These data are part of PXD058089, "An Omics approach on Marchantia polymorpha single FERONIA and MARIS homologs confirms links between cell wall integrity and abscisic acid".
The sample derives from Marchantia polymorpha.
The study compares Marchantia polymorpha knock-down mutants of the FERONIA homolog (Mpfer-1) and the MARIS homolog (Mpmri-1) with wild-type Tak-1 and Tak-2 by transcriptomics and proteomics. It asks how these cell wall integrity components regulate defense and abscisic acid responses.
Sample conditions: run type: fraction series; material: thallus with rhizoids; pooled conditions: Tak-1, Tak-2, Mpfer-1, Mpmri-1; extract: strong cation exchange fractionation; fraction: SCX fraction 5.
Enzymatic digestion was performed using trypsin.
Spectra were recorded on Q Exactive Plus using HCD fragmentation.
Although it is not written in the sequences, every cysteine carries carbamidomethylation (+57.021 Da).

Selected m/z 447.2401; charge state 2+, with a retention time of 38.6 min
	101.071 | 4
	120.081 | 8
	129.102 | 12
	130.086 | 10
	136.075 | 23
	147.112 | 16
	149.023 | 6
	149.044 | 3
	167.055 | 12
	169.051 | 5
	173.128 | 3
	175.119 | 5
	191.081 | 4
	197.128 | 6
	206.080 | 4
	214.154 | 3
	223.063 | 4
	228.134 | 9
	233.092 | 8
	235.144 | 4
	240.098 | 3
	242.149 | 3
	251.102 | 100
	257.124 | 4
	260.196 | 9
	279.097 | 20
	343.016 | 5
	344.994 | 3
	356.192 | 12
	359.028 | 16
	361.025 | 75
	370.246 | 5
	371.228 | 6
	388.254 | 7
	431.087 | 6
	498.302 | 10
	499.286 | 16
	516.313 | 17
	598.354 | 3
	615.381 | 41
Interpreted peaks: y(1) +K = 147.11 | y(2) +L = 260.20 | y(3) +Q = 388.25 | y(4) +Q = 516.31 | y(5) +V = 615.38 | b(2) +DY = 279.10 | y(1)-H2O = 129.10 | y(1)-NH3 = 130.09 | y(3)-H2O = 370.25 | y(3)-NH3 = 371.23 | y(4)-H2O = 498.30 | y(4)-NH3 = 499.29 | y(5)-NH3 = 598.35 | a(2) = 251.10 | int(QL-CO) = 214.15 | int(VQ) = 228.13 | int(QL) = 242.15 | int(QQ) = 257.12 | int(VQQ) = 356.19 | imm Q = 101.07 | imm Y = 136.08
Plausible peptides:
  DYVQQLK - 99%
Modifications: none
Elemental formula: C40H64N10O13
Monoisotopic mass: 892.4654 Da
Error: +0.2 ppm
Explained intensity: 65%
Bond coverage: 5 of 6
Protein: Mitogen-activated protein kinase (AXG93_4773s1190, A0A176WLN0)
Protein positions: 246-252
Neutral mass: 892.466 Da
Order taken from the database: D1-Y2